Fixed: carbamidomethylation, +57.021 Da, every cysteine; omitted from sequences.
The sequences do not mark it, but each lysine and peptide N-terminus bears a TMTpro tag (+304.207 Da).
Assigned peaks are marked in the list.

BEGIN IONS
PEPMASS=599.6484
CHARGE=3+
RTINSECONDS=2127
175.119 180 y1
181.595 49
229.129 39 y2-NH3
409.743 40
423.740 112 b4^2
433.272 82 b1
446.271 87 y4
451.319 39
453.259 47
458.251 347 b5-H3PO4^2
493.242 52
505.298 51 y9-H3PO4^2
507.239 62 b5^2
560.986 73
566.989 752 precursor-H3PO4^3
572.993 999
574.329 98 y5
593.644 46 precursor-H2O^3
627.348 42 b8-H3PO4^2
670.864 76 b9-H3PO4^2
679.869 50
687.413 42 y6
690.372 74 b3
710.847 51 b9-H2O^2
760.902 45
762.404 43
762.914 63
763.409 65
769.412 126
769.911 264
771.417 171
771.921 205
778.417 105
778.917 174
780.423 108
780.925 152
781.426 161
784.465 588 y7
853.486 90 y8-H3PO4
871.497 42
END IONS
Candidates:
1. QQERS[+79.9663]PLQSLAR (99%)
Modifications: phosphorylation on S5
Formula: C66[13C]7H127N22[15N]2O26P
Theoretical neutral mass: 1795.9267 Da
Error: -1.8 ppm
Backbone bonds with an ion: 8 of 11
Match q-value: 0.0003
Neutral mass: 1795.923 Da

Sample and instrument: The specimen is from Mus musculus. Experimental condition: strain: Collaborative Cross strains (mixed in multiplex); material: heart; treatment: fasted 6 hours; extract: Fe-NTA phosphopeptide enrichment; multiplexed samples: male and female mice of 58 Collaborative Cross strains plus pooled reference. Enzymatic digestion was performed using trypsin. Dissociation method: HCD.